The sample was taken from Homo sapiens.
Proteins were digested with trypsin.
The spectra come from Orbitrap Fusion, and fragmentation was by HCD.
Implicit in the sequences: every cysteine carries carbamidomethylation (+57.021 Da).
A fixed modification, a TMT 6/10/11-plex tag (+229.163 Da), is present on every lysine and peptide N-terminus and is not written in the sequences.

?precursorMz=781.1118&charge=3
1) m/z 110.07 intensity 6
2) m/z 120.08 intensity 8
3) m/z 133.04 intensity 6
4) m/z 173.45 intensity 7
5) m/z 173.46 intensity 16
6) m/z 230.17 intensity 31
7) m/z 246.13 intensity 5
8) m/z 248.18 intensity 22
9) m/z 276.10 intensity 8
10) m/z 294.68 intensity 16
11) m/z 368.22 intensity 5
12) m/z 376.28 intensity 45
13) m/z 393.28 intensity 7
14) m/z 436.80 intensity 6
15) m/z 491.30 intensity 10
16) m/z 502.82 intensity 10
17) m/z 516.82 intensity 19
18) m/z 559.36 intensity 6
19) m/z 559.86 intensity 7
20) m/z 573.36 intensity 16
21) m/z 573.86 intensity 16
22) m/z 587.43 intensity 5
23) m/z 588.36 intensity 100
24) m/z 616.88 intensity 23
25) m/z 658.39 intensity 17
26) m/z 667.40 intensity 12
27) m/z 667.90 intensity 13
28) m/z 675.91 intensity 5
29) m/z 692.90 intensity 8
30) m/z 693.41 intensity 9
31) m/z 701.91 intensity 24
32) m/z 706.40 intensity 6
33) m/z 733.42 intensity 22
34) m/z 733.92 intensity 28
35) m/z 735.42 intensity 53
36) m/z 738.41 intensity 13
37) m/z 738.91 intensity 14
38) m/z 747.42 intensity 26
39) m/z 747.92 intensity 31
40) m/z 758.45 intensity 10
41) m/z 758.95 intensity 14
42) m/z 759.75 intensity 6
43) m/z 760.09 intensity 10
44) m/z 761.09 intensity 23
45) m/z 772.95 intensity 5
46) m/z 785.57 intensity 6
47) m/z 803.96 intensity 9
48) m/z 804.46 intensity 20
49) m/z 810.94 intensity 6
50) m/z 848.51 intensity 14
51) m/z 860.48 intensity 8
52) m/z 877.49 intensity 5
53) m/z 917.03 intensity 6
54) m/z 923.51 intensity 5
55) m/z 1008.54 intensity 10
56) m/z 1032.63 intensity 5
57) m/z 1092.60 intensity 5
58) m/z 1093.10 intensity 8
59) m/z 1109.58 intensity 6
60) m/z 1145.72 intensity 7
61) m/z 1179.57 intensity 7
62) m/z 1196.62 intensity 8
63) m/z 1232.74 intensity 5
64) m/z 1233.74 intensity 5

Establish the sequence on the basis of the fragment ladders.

With m/z 781.1118 and charge 3+, the precursor has a neutral mass of 2340.314 Da.

y ladder (C-terminus first), start = water + proton (19.018):
y1 376.28: +357.26 = K(+229.16)
y2 491.30: +115.02 = D
y3 588.36: +97.06 = P
y4 735.42: +147.06 = F
y5 848.51: +113.09 = L/I
y6 1008.54: +160.03 = C(+57.02)
y7 1109.58: +101.04 = T
y8 1196.62: +87.04 = S
From the end of the y ladder to the whole peptide (MH+): 1144.70 = a gap of unknown composition

With a proton (1.007) as the starting point, the b ladder from the N-terminus reads:
b1 587.43: +586.42 = K(+229.16) with the terminal +229.16
b3 785.57: +198.14 = a mass that would fit V + V
b5 1032.63: +247.06 = perhaps C(+57.02) + S (order unknown)
b6 1145.72: +113.09 = L/I
b7 1232.74: +87.02 = S

Together the steps give K[198.14 Da][247.06 Da]LSTCLFPDK, with each open stretch written as its mass. Read L as L or I.

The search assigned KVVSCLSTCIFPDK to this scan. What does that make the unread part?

VV accounts for the 198.14 gap (calc. 198.137).
SC[+57.0215] accounts for the 247.06 gap (calc. 247.063).
Total: 2340.315 Da calculated, 2340.314 Da from the precursor.

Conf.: almost certain
Peaks accounted for: immonium F (120.08), immonium C(cam) (133.04), whole tag (230.17), y3++ (294.68), y4++ (368.22), y1+ (376.28), b3++ (393.28), b4++ (436.80), y2+ (491.30), b5++ (516.82), b6++ (573.36), b6++ isotope (573.86), b1+ (587.43), y3+ (588.36), b7++ (616.88), b8-H2O++ (658.39), b8++ (667.40), b8++ isotope (667.90), y4+ (735.42), b9-H2O++ (738.41), b9-H2O++ isotope (738.91), b9++ (747.42), b9++ isotope (747.92), b3+ (785.57), b10++ (803.96), y5+ (848.51), b11++ (877.49), y6+ (1008.54), b5+ (1032.63), y7+ (1109.58), b6+ (1145.72), y8+ (1196.62), b7+ (1232.74), b7+ isotope (1233.74)